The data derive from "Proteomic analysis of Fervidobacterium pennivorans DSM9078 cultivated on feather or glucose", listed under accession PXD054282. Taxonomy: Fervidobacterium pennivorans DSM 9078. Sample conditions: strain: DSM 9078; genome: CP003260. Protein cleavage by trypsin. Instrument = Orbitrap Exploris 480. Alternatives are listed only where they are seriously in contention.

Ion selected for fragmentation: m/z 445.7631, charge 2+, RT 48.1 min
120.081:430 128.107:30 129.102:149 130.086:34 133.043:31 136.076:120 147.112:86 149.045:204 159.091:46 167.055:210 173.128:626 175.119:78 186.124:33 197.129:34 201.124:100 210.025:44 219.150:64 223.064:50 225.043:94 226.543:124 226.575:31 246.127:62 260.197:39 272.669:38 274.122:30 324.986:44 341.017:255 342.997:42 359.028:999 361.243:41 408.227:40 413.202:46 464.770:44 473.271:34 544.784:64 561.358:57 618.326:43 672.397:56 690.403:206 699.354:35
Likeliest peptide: SIESLTLK
Reliability: 99%
Other contenders: none in contention
Calculated monoisotopic mass: 889.5120 Da | Explained intensity: 30% | Bond coverage: 5 of 7 | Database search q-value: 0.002 | Source protein: Uncharacterized protein (Ferpe_1916, H9UEM2) | Residues: 175-182 | Measured neutral mass: 889.512 Da | Specificity: one end was not made by the enzyme | Residues the ladder does not order: S1-I2, S4-L5
Peak annotations: 129.10 is y1-H2O, 130.09 is y1-NH3, 147.11 is y1, 173.13 is a2, 201.12 is b2, 260.20 is y2, 272.67 is y5-NH3²⁺, 361.24 is y3, 561.36 is y5, 672.40 is y6-H2O, 690.40 is y6